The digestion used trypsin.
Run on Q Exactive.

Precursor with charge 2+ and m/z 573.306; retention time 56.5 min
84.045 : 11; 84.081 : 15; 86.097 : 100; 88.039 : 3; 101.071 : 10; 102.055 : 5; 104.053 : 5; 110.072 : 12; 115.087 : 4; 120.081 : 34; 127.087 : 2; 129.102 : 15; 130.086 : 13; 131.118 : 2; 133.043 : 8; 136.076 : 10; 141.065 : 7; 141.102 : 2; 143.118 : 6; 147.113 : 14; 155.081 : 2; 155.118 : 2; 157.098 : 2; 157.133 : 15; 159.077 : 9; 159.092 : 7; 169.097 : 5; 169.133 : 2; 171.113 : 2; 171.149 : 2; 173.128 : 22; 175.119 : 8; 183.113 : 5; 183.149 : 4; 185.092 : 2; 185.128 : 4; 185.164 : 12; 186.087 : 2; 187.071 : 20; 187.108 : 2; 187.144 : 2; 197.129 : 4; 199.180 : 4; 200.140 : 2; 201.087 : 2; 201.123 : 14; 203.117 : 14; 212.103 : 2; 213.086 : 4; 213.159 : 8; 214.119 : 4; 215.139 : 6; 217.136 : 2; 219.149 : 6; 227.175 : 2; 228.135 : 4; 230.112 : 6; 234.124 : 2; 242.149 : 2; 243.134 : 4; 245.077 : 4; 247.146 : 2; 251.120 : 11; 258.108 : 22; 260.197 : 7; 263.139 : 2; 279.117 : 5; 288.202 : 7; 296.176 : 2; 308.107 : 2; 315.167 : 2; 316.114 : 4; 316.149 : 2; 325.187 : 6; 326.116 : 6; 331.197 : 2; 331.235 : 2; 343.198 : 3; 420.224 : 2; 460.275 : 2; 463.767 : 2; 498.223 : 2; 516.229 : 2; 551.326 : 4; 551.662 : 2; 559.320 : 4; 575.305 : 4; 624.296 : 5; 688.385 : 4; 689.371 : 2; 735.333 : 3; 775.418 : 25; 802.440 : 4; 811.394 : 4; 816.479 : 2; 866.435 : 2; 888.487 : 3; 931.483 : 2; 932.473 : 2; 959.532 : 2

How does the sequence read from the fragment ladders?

Precursor (2+) at m/z 573.306: neutral mass 1144.597 Da.

y fragments, read from the C-terminus, starting with one water and one proton (19.018):
y1 147.113: +128.095 = K
y2 260.197: +113.084 = L/I
y3 331.235: +71.038 = A
y4 460.275: +129.040 = E
y5 575.305: +115.030 = D
y6 688.385: +113.080 = L/I
y7 775.418: +87.033 = S
y9 959.532: +184.114 = a gap, perhaps A + L/I
Delta mass, final y ion to intact peptide (MH+): 186.07 = a gap, perhaps W, or A + D, or E + G

b series, read from the N-terminus, beginning at a proton (1.007):
b? 187.071: +186.064 = a gap, perhaps W, or A + D, or E + G
b? 258.108: +71.037 = A

Given the precursor mass, the b ion at 258.108 and the y ion at 775.418 break bonds that are 113.09 apart: L/I

Sequence with mass gaps: [gap 186.064]ALSLDEALK. Read L as L or I.

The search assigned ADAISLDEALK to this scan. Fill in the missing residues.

AD accounts for the 186.064 gap (calc. 186.064).
Its calculated mass is 1144.598 Da, and the precursor gives 1144.597.

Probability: 0.99
Labelled peaks:
- imm. E-H2O, 84.045
- imm. K-NH3, 84.081
- imm. L/I, 86.097
- imm. D, 88.039
- imm. E, 102.055
- y(1)-H2O+, 129.102
- y(1)-NH3+, 130.086
- y(1)+, 147.113
- a(2)+, 159.077
- b(2)+, 187.071
- a(3)+, 230.112
- b(3)+, 258.108
- y(2)+, 260.197
- internal DEA, 316.114
- internal SLD, 316.149
- y(3)+, 331.235
- y(4)+, 460.275
- y(5)+, 575.305
- y(6)+, 688.385
- y(7)+, 775.418
- y(9)+, 959.532